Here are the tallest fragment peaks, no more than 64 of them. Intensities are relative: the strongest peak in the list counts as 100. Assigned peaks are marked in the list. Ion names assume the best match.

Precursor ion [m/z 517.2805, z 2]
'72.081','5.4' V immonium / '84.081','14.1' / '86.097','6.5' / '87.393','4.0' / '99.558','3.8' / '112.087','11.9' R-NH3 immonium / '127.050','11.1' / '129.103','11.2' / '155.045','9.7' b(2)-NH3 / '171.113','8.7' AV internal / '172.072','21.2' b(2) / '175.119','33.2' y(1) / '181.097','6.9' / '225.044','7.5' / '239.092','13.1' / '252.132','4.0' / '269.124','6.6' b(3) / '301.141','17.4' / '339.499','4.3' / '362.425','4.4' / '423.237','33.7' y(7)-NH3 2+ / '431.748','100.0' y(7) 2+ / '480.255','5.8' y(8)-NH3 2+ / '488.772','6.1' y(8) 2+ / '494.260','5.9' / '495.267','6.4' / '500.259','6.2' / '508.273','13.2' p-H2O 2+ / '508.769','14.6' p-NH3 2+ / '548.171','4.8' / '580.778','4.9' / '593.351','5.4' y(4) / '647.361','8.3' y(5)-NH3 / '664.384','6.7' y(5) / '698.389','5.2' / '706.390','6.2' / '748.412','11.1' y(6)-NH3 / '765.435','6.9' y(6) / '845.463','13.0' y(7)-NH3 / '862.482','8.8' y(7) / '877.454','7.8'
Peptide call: GNPTAVYRR
Conf.: 99%
Competing matches: none in contention
PTMs: none | Formula: C44H72N16O13 | Monoisotopic mass: 1032.5465 Da | Mass error: -0.0 ppm | Share of listed intensity explained: 68%

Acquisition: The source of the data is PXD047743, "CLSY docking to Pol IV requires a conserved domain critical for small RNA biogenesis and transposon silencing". Source organism: Arabidopsis thaliana. Flower tissue immunoprecipitation, methanol/ammonium acetate precipitation, reduction, alkylation, trypsin digestion; Easy-nanoLC-1000 coupled to Q-Exactive Plus, data-dependent acquisition, 160 min gradient. Conditions of this sample: material: flowers, immunoprecipitated. Cleaved with trypsin.